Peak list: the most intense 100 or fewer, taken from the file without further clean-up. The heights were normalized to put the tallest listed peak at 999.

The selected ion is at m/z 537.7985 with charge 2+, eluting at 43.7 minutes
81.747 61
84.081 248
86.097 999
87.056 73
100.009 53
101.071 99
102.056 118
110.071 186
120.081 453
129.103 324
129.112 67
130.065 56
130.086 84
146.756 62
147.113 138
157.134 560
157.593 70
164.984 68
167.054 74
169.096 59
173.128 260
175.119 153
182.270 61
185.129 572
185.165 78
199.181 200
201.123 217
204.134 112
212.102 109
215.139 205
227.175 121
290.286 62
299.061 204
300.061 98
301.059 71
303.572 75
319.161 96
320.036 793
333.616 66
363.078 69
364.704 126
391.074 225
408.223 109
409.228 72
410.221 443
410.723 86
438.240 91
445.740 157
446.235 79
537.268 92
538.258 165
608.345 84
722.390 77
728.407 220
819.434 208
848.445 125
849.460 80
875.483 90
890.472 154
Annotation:
imm K-17: 84.081
imm L/I: 86.097
imm N: 87.056
imm F: 120.081
y1-18: 129.103
y1-17: 130.086
y1: 147.113
a2: 157.134
AP internal: 169.096
SI-28 internal: 173.128
b2: 185.129
SI internal: 201.123
y2: 204.134
PN internal: 212.102
y4: 408.223
y8^2: 410.221
y8^2 M+1: 410.723
y9^2: 445.740
y6: 608.345
y8: 819.434
y9: 890.472
Likeliest peptide: AIAPNSIGFGK
Certainty: 99%
Could also be: none close
Error: -4.2 ppm
Share of listed intensity explained: 54%
Cleavages seen: 6 of 10
Taxon: Bos taurus
Residues whose order the peaks leave open: A1-I2, P4-N5, S6-I7, G8-F9

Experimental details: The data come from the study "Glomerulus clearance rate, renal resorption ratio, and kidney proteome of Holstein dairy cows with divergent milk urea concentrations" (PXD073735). Species of origin: Bos taurus. Sample conditions: strain: German Holstein; material: kidney cortex and medulla; medium: total mixed ration, 15% crude protein. The digestion used trypsin. These spectra were measured on Q Exactive HF.